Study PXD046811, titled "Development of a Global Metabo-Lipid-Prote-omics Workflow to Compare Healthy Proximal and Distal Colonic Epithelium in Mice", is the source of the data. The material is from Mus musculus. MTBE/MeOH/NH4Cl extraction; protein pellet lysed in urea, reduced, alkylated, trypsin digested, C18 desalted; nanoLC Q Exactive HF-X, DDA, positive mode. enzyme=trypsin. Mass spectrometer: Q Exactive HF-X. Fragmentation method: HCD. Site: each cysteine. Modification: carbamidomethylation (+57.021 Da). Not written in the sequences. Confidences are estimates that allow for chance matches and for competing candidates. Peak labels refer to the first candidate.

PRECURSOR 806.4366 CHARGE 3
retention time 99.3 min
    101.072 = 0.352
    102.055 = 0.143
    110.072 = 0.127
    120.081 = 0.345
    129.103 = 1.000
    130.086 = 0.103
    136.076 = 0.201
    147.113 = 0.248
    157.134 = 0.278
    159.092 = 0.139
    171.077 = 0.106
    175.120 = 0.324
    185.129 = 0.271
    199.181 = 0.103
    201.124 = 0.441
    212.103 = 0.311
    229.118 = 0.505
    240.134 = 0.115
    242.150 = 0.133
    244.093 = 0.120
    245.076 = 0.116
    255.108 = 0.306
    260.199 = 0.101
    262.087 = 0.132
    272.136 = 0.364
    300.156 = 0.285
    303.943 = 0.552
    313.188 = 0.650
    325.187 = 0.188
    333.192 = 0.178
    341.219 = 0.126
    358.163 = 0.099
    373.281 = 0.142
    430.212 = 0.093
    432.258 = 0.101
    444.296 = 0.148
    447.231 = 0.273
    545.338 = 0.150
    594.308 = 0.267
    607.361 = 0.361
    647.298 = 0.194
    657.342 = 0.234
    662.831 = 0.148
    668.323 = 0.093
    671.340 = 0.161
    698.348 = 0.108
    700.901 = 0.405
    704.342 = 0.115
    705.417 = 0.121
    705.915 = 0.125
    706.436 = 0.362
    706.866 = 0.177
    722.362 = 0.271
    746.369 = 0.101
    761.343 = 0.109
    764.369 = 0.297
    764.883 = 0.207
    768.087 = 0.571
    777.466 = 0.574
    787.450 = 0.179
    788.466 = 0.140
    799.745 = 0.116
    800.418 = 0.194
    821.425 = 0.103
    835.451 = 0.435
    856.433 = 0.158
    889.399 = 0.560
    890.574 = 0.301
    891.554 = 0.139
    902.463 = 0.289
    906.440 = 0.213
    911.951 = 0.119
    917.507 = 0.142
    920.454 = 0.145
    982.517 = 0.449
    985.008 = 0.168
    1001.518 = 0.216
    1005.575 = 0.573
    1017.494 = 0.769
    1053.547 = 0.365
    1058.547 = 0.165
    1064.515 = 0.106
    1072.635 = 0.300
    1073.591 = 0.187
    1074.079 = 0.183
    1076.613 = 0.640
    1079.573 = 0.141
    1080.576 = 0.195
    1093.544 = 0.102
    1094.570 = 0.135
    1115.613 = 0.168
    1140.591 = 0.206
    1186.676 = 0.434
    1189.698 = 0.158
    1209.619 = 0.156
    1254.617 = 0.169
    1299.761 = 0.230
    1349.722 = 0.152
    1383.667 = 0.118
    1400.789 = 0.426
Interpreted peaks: immonium Q 101.07, immonium F 120.08, immonium Y 136.08, y1 175.12, b2-NH3 255.11, b2 272.14, LAD internal 300.16, PNL internal 325.19, y4 444.30, y5 607.36, b5 647.30, b12-NH3++ 662.83, b12++ 671.34, b13-NH3++ 698.35, y13++ 700.90, y6 706.44, b13++ 706.87, b7 761.34, b14++ 764.37, y21+++ 768.09, y7 777.47, parent-H2O+++ 800.42, b16++ 856.43, b8 889.40, y9 1005.58, b9 1017.49, y20++ 1073.59, y10 1076.61, y11 1189.70, y13 1400.79
Potential peptides: {"DRPFMGGQKPNLADLAVYGVLR": "90%"}
Elemental formula: C108H173N31O30S; Calculated monoisotopic mass: 2416.2685 Da; Precursor error: +8.0 ppm; Matched intensity: 39%; Cleavages seen: 15 of 21; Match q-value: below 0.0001; Taxon: Mus musculus; Precursor neutral mass: 2416.288 Da; Residues the ladder does not order: P3-M5, P10-N11, G19-L21
Probable second peptide in the scan: LDENSAFLQFNWK [z=2] - y1 147.11, b2 229.12, y2 333.19, b3 358.16, y4 594.31, y5 722.36, y6 835.45, y7 982.52, y9 1140.59, y11 1383.67